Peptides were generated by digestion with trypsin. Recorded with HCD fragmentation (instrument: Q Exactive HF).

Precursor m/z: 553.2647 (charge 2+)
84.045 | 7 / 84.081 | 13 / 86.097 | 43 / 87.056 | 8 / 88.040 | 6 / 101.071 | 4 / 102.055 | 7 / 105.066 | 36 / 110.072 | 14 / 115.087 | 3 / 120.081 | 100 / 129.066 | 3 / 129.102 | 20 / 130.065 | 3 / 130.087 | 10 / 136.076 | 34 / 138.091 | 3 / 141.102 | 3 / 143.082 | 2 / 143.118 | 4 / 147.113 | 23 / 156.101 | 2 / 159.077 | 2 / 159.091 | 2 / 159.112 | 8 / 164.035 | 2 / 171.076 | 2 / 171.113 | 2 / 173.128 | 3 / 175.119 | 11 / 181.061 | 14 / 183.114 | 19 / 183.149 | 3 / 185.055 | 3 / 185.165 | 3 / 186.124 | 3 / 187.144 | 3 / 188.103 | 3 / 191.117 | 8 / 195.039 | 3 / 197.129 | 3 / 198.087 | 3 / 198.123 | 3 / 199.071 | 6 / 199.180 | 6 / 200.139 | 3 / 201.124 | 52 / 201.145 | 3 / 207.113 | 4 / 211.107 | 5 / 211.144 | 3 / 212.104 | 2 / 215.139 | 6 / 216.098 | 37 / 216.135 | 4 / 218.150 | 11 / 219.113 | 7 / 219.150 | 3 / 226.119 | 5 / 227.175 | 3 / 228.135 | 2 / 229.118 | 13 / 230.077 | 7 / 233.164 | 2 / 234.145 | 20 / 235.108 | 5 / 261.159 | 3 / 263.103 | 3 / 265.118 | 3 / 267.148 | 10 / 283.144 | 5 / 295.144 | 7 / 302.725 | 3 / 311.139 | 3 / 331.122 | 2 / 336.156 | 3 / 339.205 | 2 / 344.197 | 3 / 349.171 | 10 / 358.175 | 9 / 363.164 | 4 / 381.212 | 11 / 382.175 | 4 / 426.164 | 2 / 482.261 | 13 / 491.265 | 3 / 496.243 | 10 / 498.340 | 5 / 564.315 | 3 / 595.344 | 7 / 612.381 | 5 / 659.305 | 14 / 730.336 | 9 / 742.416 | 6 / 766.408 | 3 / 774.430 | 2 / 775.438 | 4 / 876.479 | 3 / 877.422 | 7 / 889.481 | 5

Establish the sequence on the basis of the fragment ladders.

Precursor neutral mass is 1104.515 Da (m/z 553.2647, charge state 2+).

The y ladder begins at 19.018 (water plus a proton) and is read from the C-terminus:
y1 147.113: +128.095 = K
y2 234.145: +87.032 = S
y3 349.171: +115.026 = D
y4 496.243: +147.072 = F
y5 659.305: +163.062 = Y
y6 730.336: +71.031 = A
y7 877.422: +147.086 = F
Interval from the last y ion to the full peptide (MH+): 228.10 = a gap that fits D + L/I, or E + V, or M + P, or N + N (order open)

These singly charged ions give only part of the sequence: <gap 228.10>FAYFDSK.

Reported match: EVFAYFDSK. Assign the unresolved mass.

228.10 Da is EV, whose residues add up to 228.111.
Calculated mass 1104.513 Da; observed 1104.515 Da.

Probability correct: 99%
Identified fragments:
ion	m/z
imm(F)	120.081
a2	201.124
imm(Y)	136.076
y1	147.113
y1-H2O	129.102
y2	234.145
y5	659.305
b2	229.118
imm(K-NH3)	84.081
y4	496.243
y3	349.171
y1-NH3	130.087
y6	730.336
b3-H2O	358.175
y7	877.422
a1	102.055
imm(E-H2O)	84.045
imm(D)	88.040
b2-H2O	211.107
internal FAY	382.175
y2-H2O	216.135
internal YFD	426.164